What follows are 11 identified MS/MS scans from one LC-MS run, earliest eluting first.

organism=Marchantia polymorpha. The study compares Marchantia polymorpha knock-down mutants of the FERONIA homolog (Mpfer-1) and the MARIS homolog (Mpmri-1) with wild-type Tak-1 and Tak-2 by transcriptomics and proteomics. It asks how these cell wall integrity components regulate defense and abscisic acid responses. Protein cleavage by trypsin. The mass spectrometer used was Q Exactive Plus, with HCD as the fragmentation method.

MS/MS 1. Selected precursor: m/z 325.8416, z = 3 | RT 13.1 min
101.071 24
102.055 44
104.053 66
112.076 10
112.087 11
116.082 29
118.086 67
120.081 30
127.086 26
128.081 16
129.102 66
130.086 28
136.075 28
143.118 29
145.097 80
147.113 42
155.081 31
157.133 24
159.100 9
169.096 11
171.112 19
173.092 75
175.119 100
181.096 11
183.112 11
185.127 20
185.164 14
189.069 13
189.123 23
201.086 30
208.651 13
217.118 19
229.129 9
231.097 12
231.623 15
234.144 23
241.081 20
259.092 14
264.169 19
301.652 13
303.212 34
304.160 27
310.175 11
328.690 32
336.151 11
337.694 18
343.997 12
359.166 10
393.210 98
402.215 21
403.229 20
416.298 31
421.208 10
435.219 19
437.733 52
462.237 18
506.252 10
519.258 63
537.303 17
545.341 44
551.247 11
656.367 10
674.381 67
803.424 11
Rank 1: TAEEELKR [0.99]
Modifications: none
Precursor mass error: -0.3 ppm
Precursor neutral mass: 974.503 Da
Fragment annotation:
101.071 24 unknown
102.055 44 immonium E
104.053 66 unknown
112.076 10 unknown
112.087 11 immonium R-NH3
116.082 29 unknown
118.086 67 unknown
120.081 30 unknown
127.086 26 unknown
128.081 16 unknown
129.102 66 unknown
130.086 28 unknown
136.075 28 unknown
143.118 29 unknown
145.097 80 a(2)
147.113 42 unknown
155.081 31 b(2)-H2O
157.133 24 unknown
159.100 9 unknown
169.096 11 unknown
171.112 19 unknown
173.092 75 b(2)
175.119 100 y(1)
181.096 11 unknown
183.112 11 unknown
185.127 20 unknown
185.164 14 unknown
189.069 13 unknown
189.123 23 unknown
201.086 30 int AE
208.651 13 y(3)(2+)
217.118 19 unknown
229.129 9 unknown
231.097 12 int EE-CO
231.623 15 unknown
234.144 23 unknown
241.081 20 int EE-H2O
259.092 14 int EE
264.169 19 y(4)-H2O(2+)
301.652 13 unknown
303.212 34 y(2)
304.160 27 unknown
310.175 11 unknown
328.690 32 y(5)-H2O(2+)
336.151 11 unknown
337.694 18 y(5)(2+)
343.997 12 unknown
359.166 10 unknown
393.210 98 y(6)-H2O(2+)
402.215 21 y(6)(2+)
403.229 20 unknown
416.298 31 y(3)
421.208 10 unknown
435.219 19 unknown
437.733 52 y(7)(2+)
462.237 18 unknown
506.252 10 unknown
519.258 63 unknown
537.303 17 unknown
545.341 44 y(4)
551.247 11 unknown
656.367 10 y(5)-H2O
674.381 67 y(5)
803.424 11 y(6)

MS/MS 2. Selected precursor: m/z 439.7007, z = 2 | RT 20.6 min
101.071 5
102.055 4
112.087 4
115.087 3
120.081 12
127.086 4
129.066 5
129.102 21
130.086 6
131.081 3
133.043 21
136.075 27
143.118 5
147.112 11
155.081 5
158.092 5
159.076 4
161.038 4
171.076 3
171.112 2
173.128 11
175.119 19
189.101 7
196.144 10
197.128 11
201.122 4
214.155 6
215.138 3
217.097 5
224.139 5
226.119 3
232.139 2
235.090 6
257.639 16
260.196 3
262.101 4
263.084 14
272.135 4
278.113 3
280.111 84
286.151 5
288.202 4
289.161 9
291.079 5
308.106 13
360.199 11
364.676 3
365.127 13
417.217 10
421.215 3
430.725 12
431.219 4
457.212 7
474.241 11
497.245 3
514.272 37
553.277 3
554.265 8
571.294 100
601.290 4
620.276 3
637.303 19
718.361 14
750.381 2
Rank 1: C[Carbamidomethyl]FGPGANR [0.99]
Modifications: carbamidomethylation on C1
Precursor mass error: +0.4 ppm
Precursor neutral mass: 877.387 Da
Fragment annotation:
101.071 5 int GA-CO
102.055 4 unknown
112.087 4 immonium R-NH3
115.087 3 unknown
120.081 12 immonium F
127.086 4 int GP-CO
129.066 5 int GA
129.102 21 unknown
130.086 6 unknown
131.081 3 unknown
133.043 21 a(1)
136.075 27 unknown
143.118 5 unknown
147.112 11 unknown
155.081 5 int GP
158.092 5 y(1)-NH3
159.076 4 unknown
161.038 4 unknown
171.076 3 unknown
171.112 2 unknown
173.128 11 unknown
175.119 19 y(1)
189.101 7 unknown
196.144 10 unknown
197.128 11 unknown
201.122 4 unknown
214.155 6 unknown
215.138 3 unknown
217.097 5 unknown
224.139 5 unknown
226.119 3 int PGA
232.139 2 unknown
235.090 6 unknown
257.639 16 y(5)(2+)
260.196 3 unknown
262.101 4 unknown
263.084 14 unknown
272.135 4 y(2)-NH3
278.113 3 unknown
280.111 84 a(2)
286.151 5 y(6)(2+)
288.202 4 unknown
289.161 9 y(2)
291.079 5 unknown
308.106 13 b(2)
360.199 11 y(3)
364.676 3 unknown
365.127 13 b(3)
417.217 10 y(4)
421.215 3 unknown
430.725 12 unknown
431.219 4 unknown
457.212 7 unknown
474.241 11 unknown
497.245 3 y(5)-NH3
514.272 37 y(5)
553.277 3 unknown
554.265 8 y(6)-NH3
571.294 100 y(6)
601.290 4 unknown
620.276 3 unknown
637.303 19 unknown
718.361 14 y(7)
750.381 2 unknown

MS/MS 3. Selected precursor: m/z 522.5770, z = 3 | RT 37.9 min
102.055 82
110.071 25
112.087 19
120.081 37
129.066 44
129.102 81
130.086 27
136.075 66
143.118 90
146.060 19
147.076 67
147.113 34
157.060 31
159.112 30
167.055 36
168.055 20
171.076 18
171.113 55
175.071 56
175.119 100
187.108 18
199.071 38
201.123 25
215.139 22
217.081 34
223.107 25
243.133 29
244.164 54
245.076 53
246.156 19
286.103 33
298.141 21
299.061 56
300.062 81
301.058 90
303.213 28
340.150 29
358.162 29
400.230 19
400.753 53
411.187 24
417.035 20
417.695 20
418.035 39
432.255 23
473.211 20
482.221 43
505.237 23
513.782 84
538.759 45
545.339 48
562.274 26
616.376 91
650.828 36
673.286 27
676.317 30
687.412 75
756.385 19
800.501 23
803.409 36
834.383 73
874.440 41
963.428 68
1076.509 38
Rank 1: SSESVLEGTNSYHR [0.99]
Modifications: none
Precursor mass error: -1.7 ppm
Precursor neutral mass: 1564.709 Da
Fragment annotation:
102.055 82 immonium E
110.071 25 immonium H
112.087 19 immonium R-NH3
120.081 37 unknown
129.066 44 unknown
129.102 81 unknown
130.086 27 unknown
136.075 66 immonium Y
143.118 90 unknown
146.060 19 unknown
147.076 67 a(2)
147.113 34 unknown
157.060 31 b(2)-H2O
159.112 30 unknown
167.055 36 unknown
168.055 20 unknown
171.076 18 unknown
171.113 55 unknown
175.071 56 b(2)
175.119 100 y(1)
187.108 18 unknown
199.071 38 unknown
201.123 25 unknown
215.139 22 unknown
217.081 34 unknown
223.107 25 unknown
243.133 29 unknown
244.164 54 unknown
245.076 53 unknown
246.156 19 unknown
286.103 33 b(3)-H2O
298.141 21 unknown
299.061 56 unknown
300.062 81 unknown
301.058 90 unknown
303.213 28 unknown
340.150 29 unknown
358.162 29 unknown
400.230 19 unknown
400.753 53 unknown
411.187 24 unknown
417.035 20 unknown
417.695 20 y(7)(2+)
418.035 39 unknown
432.255 23 unknown
473.211 20 y(8)-H2O(2+)
482.221 43 y(8)(2+)
505.237 23 unknown
513.782 84 unknown
538.759 45 y(9)(2+)
545.339 48 unknown
562.274 26 y(4)
616.376 91 unknown
650.828 36 unknown
673.286 27 unknown
676.317 30 y(5)
687.412 75 unknown
756.385 19 unknown
800.501 23 unknown
803.409 36 unknown
834.383 73 y(7)
874.440 41 unknown
963.428 68 y(8)
1076.509 38 y(9)

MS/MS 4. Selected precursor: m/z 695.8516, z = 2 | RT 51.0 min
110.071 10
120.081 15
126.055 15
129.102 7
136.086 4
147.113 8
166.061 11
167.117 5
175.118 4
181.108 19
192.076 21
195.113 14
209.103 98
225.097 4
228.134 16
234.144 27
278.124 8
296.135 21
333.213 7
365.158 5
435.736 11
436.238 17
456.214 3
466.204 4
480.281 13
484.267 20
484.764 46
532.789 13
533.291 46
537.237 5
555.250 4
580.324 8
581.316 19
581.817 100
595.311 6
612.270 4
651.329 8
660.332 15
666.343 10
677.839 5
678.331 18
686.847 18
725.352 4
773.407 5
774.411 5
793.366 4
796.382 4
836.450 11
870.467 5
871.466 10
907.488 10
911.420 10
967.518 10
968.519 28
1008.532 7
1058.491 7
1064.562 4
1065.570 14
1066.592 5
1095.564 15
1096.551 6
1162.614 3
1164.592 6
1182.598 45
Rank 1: AHSSTAGIADFVSK [0.99]
Modifications: none
Precursor mass error: -0.1 ppm
Precursor neutral mass: 1389.689 Da
Fragment annotation:
110.071 10 immonium H
120.081 15 immonium F
126.055 15 unknown
129.102 7 y(1)-H2O
136.086 4 unknown
147.113 8 y(1)
166.061 11 unknown
167.117 5 unknown
175.118 4 unknown
181.108 19 a(2)
192.076 21 unknown
195.113 14 unknown
209.103 98 b(2)
225.097 4 int HS
228.134 16 unknown
234.144 27 y(2)
278.124 8 b(3)-H2O
296.135 21 b(3)
333.213 7 y(3)
365.158 5 b(4)-H2O
435.736 11 unknown
436.238 17 unknown
456.214 3 b(10)(2+)
466.204 4 b(5)-H2O
480.281 13 y(4)
484.267 20 unknown
484.764 46 unknown
532.789 13 unknown
533.291 46 unknown
537.237 5 b(6)-H2O
555.250 4 b(6)
580.324 8 unknown
581.316 19 unknown
581.817 100 unknown
595.311 6 y(5)
612.270 4 b(7)
651.329 8 y(13)-H2O(2+)
660.332 15 y(13)(2+)
666.343 10 y(6)
677.839 5 unknown
678.331 18 unknown
686.847 18 p-H2O(2+)
725.352 4 b(8)
773.407 5 unknown
774.411 5 unknown
793.366 4 unknown
796.382 4 unknown
836.450 11 y(8)
870.467 5 unknown
871.466 10 unknown
907.488 10 y(9)
911.420 10 b(10)
967.518 10 unknown
968.519 28 unknown
1008.532 7 y(10)
1058.491 7 b(11)
1064.562 4 unknown
1065.570 14 unknown
1066.592 5 unknown
1095.564 15 y(11)
1096.551 6 unknown
1162.614 3 unknown
1164.592 6 y(12)-H2O
1182.598 45 y(12)

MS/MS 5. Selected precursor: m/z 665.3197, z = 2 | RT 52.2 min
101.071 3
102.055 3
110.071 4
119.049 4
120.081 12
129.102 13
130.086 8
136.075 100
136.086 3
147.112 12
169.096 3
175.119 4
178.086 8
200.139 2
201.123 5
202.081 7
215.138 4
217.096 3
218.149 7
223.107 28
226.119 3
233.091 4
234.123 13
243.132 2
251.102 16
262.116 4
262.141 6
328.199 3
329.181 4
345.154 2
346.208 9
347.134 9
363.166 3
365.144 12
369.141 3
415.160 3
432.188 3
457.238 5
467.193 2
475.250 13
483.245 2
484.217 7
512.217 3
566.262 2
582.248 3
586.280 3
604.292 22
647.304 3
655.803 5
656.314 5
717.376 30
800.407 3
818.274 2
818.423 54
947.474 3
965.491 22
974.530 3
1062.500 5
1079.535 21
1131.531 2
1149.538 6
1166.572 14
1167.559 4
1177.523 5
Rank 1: YSNFTLEEQAK [0.99]
Modifications: none
Precursor mass error: +0.0 ppm
Precursor neutral mass: 1328.625 Da
Fragment annotation:
101.071 3 immonium Q
102.055 3 immonium E
110.071 4 unknown
119.049 4 unknown
120.081 12 immonium F
129.102 13 y(1)-H2O
130.086 8 y(1)-NH3
136.075 100 immonium Y
136.086 3 unknown
147.112 12 y(1)
169.096 3 unknown
175.119 4 unknown
178.086 8 unknown
200.139 2 y(2)-H2O
201.123 5 y(2)-NH3
202.081 7 int SN
215.138 4 int TL
217.096 3 unknown
218.149 7 y(2)
223.107 28 a(2)
226.119 3 unknown
233.091 4 b(2)-H2O
234.123 13 int NF-CO
243.132 2 int LE
251.102 16 b(2)
262.116 4 int NF
262.141 6 unknown
328.199 3 y(3)-H2O
329.181 4 y(3)-NH3
345.154 2 int NFT-H2O
346.208 9 y(3)
347.134 9 b(3)-H2O
363.166 3 int NFT
365.144 12 b(3)
369.141 3 unknown
415.160 3 unknown
432.188 3 unknown
457.238 5 y(4)-H2O
467.193 2 unknown
475.250 13 y(4)
483.245 2 y(8)(2+)
484.217 7 a(4)
512.217 3 b(4)
566.262 2 unknown
582.248 3 unknown
586.280 3 y(5)-H2O
604.292 22 y(5)
647.304 3 unknown
655.803 5 unknown
656.314 5 p-H2O(2+)
717.376 30 y(6)
800.407 3 y(7)-H2O
818.274 2 unknown
818.423 54 y(7)
947.474 3 y(8)-H2O
965.491 22 y(8)
974.530 3 unknown
1062.500 5 y(9)-NH3
1079.535 21 y(9)
1131.531 2 unknown
1149.538 6 y(10)-NH3
1166.572 14 y(10)
1167.559 4 unknown
1177.523 5 unknown

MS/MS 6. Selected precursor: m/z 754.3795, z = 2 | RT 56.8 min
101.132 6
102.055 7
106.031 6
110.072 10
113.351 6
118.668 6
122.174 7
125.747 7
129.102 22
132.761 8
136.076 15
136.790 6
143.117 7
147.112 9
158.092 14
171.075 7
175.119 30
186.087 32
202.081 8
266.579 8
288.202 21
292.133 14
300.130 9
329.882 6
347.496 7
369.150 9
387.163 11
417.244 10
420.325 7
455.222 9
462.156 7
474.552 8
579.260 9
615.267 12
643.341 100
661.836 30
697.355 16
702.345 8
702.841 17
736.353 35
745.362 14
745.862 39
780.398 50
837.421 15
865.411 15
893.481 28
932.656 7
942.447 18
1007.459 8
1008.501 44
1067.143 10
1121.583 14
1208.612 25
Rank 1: NANSLDLHPEELR [0.99]
Modifications: none
Precursor mass error: +1.2 ppm
Precursor neutral mass: 1506.744 Da
Fragment annotation:
101.132 6 unknown
102.055 7 immonium E
106.031 6 unknown
110.072 10 immonium H
113.351 6 unknown
118.668 6 unknown
122.174 7 unknown
125.747 7 unknown
129.102 22 unknown
132.761 8 unknown
136.076 15 unknown
136.790 6 unknown
143.117 7 unknown
147.112 9 unknown
158.092 14 a(2)
171.075 7 unknown
175.119 30 y(1)
186.087 32 b(2)
202.081 8 int NS
266.579 8 unknown
288.202 21 y(2)
292.133 14 unknown
300.130 9 b(3)
329.882 6 unknown
347.496 7 unknown
369.150 9 b(4)-H2O
387.163 11 b(4)
417.244 10 y(3)
420.325 7 unknown
455.222 9 unknown
462.156 7 unknown
474.552 8 unknown
579.260 9 unknown
615.267 12 b(6)
643.341 100 y(5)
661.836 30 y(11)(2+)
697.355 16 y(12)(2+)
702.345 8 unknown
702.841 17 unknown
736.353 35 unknown
745.362 14 p-H2O(2+)
745.862 39 p-NH3(2+)
780.398 50 y(6)
837.421 15 a(8)
865.411 15 b(8)
893.481 28 y(7)
932.656 7 unknown
942.447 18 unknown
1007.459 8 unknown
1008.501 44 y(8)
1067.143 10 unknown
1121.583 14 y(9)
1208.612 25 y(10)

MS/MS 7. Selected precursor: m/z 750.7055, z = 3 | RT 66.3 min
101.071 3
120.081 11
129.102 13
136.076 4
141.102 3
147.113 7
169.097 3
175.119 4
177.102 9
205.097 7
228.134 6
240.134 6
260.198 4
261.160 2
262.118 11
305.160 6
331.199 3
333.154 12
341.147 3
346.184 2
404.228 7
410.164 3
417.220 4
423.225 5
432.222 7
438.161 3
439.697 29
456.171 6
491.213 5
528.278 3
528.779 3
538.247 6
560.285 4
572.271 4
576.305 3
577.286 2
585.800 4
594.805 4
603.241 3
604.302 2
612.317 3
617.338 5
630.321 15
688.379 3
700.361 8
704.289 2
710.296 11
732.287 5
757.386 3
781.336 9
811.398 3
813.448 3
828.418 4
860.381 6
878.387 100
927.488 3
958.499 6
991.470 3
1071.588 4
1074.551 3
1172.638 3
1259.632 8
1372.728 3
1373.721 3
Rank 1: GFGAVQKPTTSNAIPAGDDFEK [0.99]
Modifications: none
Precursor mass error: -0.8 ppm
Precursor neutral mass: 2249.095 Da
Fragment annotation:
101.071 3 immonium Q
120.081 11 immonium F
129.102 13 y(1)-H2O
136.076 4 unknown
141.102 3 int PA-CO
147.113 7 y(1)
169.097 3 int PA
175.119 4 unknown
177.102 9 a(2)
205.097 7 b(2)
228.134 6 int VQ
240.134 6 unknown
260.198 4 unknown
261.160 2 unknown
262.118 11 b(3)
305.160 6 a(4)
331.199 3 unknown
333.154 12 b(4)
341.147 3 int PAGD
346.184 2 unknown
404.228 7 a(5)
410.164 3 unknown
417.220 4 unknown
423.225 5 y(3)
432.222 7 b(5)
438.161 3 unknown
439.697 29 y(8)(2+)
456.171 6 int PAGDD
491.213 5 unknown
528.278 3 unknown
528.779 3 b(11)-H2O(2+)
538.247 6 y(4)
560.285 4 b(6)
572.271 4 unknown
576.305 3 unknown
577.286 2 unknown
585.800 4 b(12)-H2O(2+)
594.805 4 b(12)(2+)
603.241 3 int PAGDDF
604.302 2 unknown
612.317 3 unknown
617.338 5 unknown
630.321 15 b(13)(2+)
688.379 3 b(7)
700.361 8 unknown
704.289 2 unknown
710.296 11 y(6)
732.287 5 unknown
757.386 3 unknown
781.336 9 y(7)
811.398 3 unknown
813.448 3 unknown
828.418 4 unknown
860.381 6 y(8)-H2O
878.387 100 y(8)
927.488 3 unknown
958.499 6 unknown
991.470 3 y(9)
1071.588 4 unknown
1074.551 3 b(11)
1172.638 3 unknown
1259.632 8 b(13)
1372.728 3 b(14)
1373.721 3 b(14) isotope

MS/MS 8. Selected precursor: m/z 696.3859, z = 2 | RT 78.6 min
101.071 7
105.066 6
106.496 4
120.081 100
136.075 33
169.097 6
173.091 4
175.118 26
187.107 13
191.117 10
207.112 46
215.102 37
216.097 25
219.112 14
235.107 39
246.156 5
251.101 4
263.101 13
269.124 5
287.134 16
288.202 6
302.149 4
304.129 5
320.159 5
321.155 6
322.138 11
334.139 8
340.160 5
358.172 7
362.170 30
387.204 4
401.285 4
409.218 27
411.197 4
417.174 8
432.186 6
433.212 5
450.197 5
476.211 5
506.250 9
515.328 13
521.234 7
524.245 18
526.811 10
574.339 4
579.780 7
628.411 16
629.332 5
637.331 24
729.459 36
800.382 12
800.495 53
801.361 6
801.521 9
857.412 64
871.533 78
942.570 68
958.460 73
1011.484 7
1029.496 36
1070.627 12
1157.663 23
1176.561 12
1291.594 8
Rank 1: AYSQAAATLNLLR [0.99]
Modifications: none
Precursor mass error: +0.3 ppm
Precursor neutral mass: 1390.757 Da
Fragment annotation:
101.071 7 immonium Q
105.066 6 unknown
106.496 4 unknown
120.081 100 unknown
136.075 33 immonium Y
169.097 6 unknown
173.091 4 int AT
175.118 26 y(1)
187.107 13 unknown
191.117 10 unknown
207.112 46 a(2)
215.102 37 unknown
216.097 25 int SQ
219.112 14 unknown
235.107 39 b(2)
246.156 5 unknown
251.101 4 int YS
263.101 13 unknown
269.124 5 int SQA-H2O
287.134 16 int SQA
288.202 6 y(2)
302.149 4 unknown
304.129 5 b(3)-H2O
320.159 5 unknown
321.155 6 unknown
322.138 11 b(3)
334.139 8 unknown
340.160 5 unknown
358.172 7 int SQAA
362.170 30 unknown
387.204 4 unknown
401.285 4 y(3)
409.218 27 unknown
411.197 4 unknown
417.174 8 unknown
432.186 6 b(4)-H2O
433.212 5 unknown
450.197 5 b(4)
476.211 5 unknown
506.250 9 unknown
515.328 13 y(4)
521.234 7 b(5)
524.245 18 unknown
526.811 10 y(10)-H2O(2+)
574.339 4 unknown
579.780 7 unknown
628.411 16 y(5)
629.332 5 unknown
637.331 24 unknown
729.459 36 y(6)
800.382 12 unknown
800.495 53 y(7)
801.361 6 unknown
801.521 9 unknown
857.412 64 unknown
871.533 78 y(8)
942.570 68 y(9)
958.460 73 unknown
1011.484 7 unknown
1029.496 36 unknown
1070.627 12 y(10)
1157.663 23 y(11)
1176.561 12 unknown
1291.594 8 unknown
Probably co-isolated: VDFATGYIDYAR (2+, m/z 695.84): b(2) 215.102, y(2) 246.156, b(3) 362.170, y(3) 409.218, y(4) 524.245, y(5) 637.331, y(7) 857.412, y(8) 958.460, y(9) 1029.496, y(10) 1176.561, y(11) 1291.594

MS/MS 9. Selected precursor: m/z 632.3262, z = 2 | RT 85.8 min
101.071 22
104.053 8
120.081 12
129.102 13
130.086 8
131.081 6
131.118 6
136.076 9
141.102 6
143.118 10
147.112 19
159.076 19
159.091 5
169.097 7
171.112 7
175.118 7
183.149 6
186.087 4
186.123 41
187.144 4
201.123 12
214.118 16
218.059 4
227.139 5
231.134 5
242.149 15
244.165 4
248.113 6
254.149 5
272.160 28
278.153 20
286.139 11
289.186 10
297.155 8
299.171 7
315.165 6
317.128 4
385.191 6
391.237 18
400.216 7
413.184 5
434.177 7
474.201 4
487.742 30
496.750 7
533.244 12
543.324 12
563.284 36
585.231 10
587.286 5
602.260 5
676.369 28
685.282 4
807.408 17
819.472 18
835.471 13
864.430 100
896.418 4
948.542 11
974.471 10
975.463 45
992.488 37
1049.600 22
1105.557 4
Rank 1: TGIQGMLGDIMK [0.99]
Modifications: none
Precursor mass error: +1.2 ppm
Precursor neutral mass: 1262.638 Da
Fragment annotation:
101.071 22 immonium Q
104.053 8 immonium M
120.081 12 unknown
129.102 13 y(1)-H2O
130.086 8 y(1)-NH3
131.081 6 a(2)
131.118 6 unknown
136.076 9 unknown
141.102 6 unknown
143.118 10 int GI-CO
147.112 19 y(1)
159.076 19 b(2)
159.091 5 unknown
169.097 7 unknown
171.112 7 int GI
175.118 7 unknown
183.149 6 unknown
186.087 4 int QG
186.123 41 unknown
187.144 4 unknown
201.123 12 unknown
214.118 16 unknown
218.059 4 unknown
227.139 5 unknown
231.134 5 unknown
242.149 15 int IQ
244.165 4 a(3)
248.113 6 unknown
254.149 5 b(3)-H2O
272.160 28 b(3)
278.153 20 y(2)
286.139 11 int LGD
289.186 10 unknown
297.155 8 unknown
299.171 7 int GIQ
315.165 6 unknown
317.128 4 int QGM
385.191 6 unknown
391.237 18 y(3)
400.216 7 b(4)
413.184 5 unknown
434.177 7 unknown
474.201 4 unknown
487.742 30 y(9)-H2O(2+)
496.750 7 y(9)(2+)
533.244 12 unknown
543.324 12 unknown
563.284 36 y(5)
585.231 10 unknown
587.286 5 unknown
602.260 5 unknown
676.369 28 y(6)
685.282 4 unknown
807.408 17 y(7)
819.472 18 unknown
835.471 13 unknown
864.430 100 y(8)
896.418 4 unknown
948.542 11 unknown
974.471 10 y(9)-H2O
975.463 45 y(9)-NH3
992.488 37 y(9)
1049.600 22 unknown
1105.557 4 unknown

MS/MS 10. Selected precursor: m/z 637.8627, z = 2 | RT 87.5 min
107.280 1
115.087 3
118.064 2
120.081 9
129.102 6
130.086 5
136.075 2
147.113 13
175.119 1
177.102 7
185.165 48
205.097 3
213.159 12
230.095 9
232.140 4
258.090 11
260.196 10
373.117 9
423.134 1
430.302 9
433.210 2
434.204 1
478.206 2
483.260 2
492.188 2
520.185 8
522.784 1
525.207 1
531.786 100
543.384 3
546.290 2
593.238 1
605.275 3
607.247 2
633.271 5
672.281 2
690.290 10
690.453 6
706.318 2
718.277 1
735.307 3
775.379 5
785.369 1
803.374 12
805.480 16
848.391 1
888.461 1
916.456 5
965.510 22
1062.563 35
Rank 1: VIPC[Carbamidomethyl]DFIGIIK [0.99]
Modifications: carbamidomethylation on C4
Precursor mass error: +0.3 ppm
Precursor neutral mass: 1273.711 Da
Fragment annotation:
107.280 1 unknown
115.087 3 unknown
118.064 2 unknown
120.081 9 immonium F
129.102 6 y(1)-H2O
130.086 5 y(1)-NH3
136.075 2 unknown
147.113 13 y(1)
175.119 1 unknown
177.102 7 unknown
185.165 48 a(2)
205.097 3 unknown
213.159 12 b(2)
230.095 9 int PC[Carbamidomethyl]-CO
232.140 4 unknown
258.090 11 int PC[Carbamidomethyl]
260.196 10 y(2)
373.117 9 int PC[Carbamidomethyl]D
423.134 1 int C[Carbamidomethyl]DF
430.302 9 y(4)
433.210 2 int DFIG
434.204 1 unknown
478.206 2 unknown
483.260 2 y(8)(2+)
492.188 2 unknown
520.185 8 int PC[Carbamidomethyl]DF
522.784 1 y(9)-H2O(2+)
525.207 1 unknown
531.786 100 y(9)(2+)
543.384 3 y(5)
546.290 2 unknown
593.238 1 unknown
605.275 3 unknown
607.247 2 unknown
633.271 5 int PC[Carbamidomethyl]DFI
672.281 2 unknown
690.290 10 int PC[Carbamidomethyl]DFIG
690.453 6 y(6)
706.318 2 unknown
718.277 1 unknown
735.307 3 unknown
775.379 5 unknown
785.369 1 unknown
803.374 12 unknown
805.480 16 y(7)
848.391 1 unknown
888.461 1 unknown
916.456 5 unknown
965.510 22 y(8)
1062.563 35 y(9)

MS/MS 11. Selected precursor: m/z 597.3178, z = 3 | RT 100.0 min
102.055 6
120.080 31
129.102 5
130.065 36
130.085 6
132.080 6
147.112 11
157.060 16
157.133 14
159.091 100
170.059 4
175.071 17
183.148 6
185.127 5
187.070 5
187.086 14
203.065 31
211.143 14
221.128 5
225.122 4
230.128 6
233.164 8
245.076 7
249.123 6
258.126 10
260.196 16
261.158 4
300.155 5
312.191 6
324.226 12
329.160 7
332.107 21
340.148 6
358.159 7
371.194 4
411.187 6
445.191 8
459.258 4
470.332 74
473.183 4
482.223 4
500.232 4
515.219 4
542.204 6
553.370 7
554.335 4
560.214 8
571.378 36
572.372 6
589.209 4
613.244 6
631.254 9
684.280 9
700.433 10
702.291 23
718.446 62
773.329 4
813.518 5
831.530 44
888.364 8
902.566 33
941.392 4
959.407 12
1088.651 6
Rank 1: SDELDAAWALFTPLLK [0.99]
Modifications: none
Precursor mass error: +1.0 ppm
Precursor neutral mass: 1788.932 Da
Fragment annotation:
102.055 6 immonium E
120.080 31 immonium F
129.102 5 y(1)-H2O
130.065 36 unknown
130.085 6 y(1)-NH3
132.080 6 unknown
147.112 11 y(1)
157.060 16 unknown
157.133 14 int AL-CO
159.091 100 immonium W
170.059 4 unknown
175.071 17 a(2)
183.148 6 int PL-CO
185.127 5 int AL
187.070 5 int DA
187.086 14 unknown
203.065 31 b(2)
211.143 14 int PL
221.128 5 int FT-CO
225.122 4 unknown
230.128 6 unknown
233.164 8 int LF-CO
245.076 7 int DE
249.123 6 int FT
258.126 10 unknown
260.196 16 y(2)
261.158 4 int LF
300.155 5 int LDA
312.191 6 int TPL
324.226 12 int PLL
329.160 7 int AAW
332.107 21 b(3)
340.148 6 int DEL-H2O
358.159 7 int DEL
371.194 4 int LDAA
411.187 6 unknown
445.191 8 b(4)
459.258 4 int LFTP
470.332 74 y(4)
473.183 4 int DELD
482.223 4 unknown
500.232 4 unknown
515.219 4 unknown
542.204 6 b(5)-H2O
553.370 7 y(5)-H2O
554.335 4 unknown
560.214 8 b(5)
571.378 36 y(5)
572.372 6 unknown
589.209 4 unknown
613.244 6 b(6)-H2O
631.254 9 b(6)
684.280 9 b(7)-H2O
700.433 10 y(6)-H2O
702.291 23 b(7)
718.446 62 y(6)
773.329 4 unknown
813.518 5 y(7)-H2O
831.530 44 y(7)
888.364 8 b(8)
902.566 33 y(8)
941.392 4 b(9)-H2O
959.407 12 b(9)
1088.651 6 y(9)